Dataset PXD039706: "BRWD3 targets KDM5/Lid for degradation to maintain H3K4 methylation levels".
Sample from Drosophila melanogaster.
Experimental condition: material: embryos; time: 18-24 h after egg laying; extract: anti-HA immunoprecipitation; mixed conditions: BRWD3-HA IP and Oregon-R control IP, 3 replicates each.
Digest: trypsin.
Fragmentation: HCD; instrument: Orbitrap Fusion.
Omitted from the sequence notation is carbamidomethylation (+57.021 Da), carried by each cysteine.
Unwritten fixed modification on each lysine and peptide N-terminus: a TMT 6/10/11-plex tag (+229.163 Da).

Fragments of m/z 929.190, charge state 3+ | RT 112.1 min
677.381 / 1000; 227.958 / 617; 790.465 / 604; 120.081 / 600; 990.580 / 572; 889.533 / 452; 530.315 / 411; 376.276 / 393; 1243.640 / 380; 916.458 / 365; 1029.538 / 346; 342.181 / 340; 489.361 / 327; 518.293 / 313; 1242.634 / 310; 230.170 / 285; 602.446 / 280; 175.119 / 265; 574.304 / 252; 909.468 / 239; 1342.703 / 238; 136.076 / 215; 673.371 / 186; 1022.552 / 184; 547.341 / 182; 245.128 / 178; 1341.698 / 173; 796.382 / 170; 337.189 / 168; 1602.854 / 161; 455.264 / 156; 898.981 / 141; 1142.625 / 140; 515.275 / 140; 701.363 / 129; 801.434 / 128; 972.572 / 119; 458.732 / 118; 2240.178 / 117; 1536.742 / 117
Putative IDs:
* SNVFIVTPPFIVGYLIYDLTER | probable, 90%
Mods: only the fixed ones; Molecular formula: C131[13C]4H206N27[15N]O35; Theoretical neutral mass: 2784.5305 Da; Explained intensity: 64%; Backbone bonds with an ion: 13 of 21; Observed mass: 2784.548 Da; Residues whose order the peaks leave open: S1-V3, F10-I11, G13-Y14, Y17-D18, L19-E21
Peak identities:
677.381 / 1000 b4; 227.958 / 617 ?; 790.465 / 604 b5; 120.081 / 600 immonium F; 990.580 / 572 b7; 889.533 / 452 b6; 530.315 / 411 b3; 376.276 / 393 ?; 1243.640 / 380 y10 isotope; 916.458 / 365 ?; 1029.538 / 346 ?; 342.181 / 340 int PPF; 489.361 / 327 ?; 518.293 / 313 y4; 1242.634 / 310 y10; 230.170 / 285 whole tag; 602.446 / 280 ?; 175.119 / 265 y1; 574.304 / 252 ?; 909.468 / 239 y7; 1342.703 / 238 y11 isotope; 136.076 / 215 immonium Y; 673.371 / 186 ?; 1022.552 / 184 y8; 547.341 / 182 ?; 245.128 / 178 int PF; 1341.698 / 173 y11; 796.382 / 170 y6; 337.189 / 168 ?; 1602.854 / 161 ?; 455.264 / 156 int PPFI; 898.981 / 141 ?; 1142.625 / 140 ?; 515.275 / 140 ?; 701.363 / 129 ?; 801.434 / 128 y13^2; 972.572 / 119 b7-H2O; 458.732 / 118 ?; 2240.178 / 117 ?; 1536.742 / 117 ?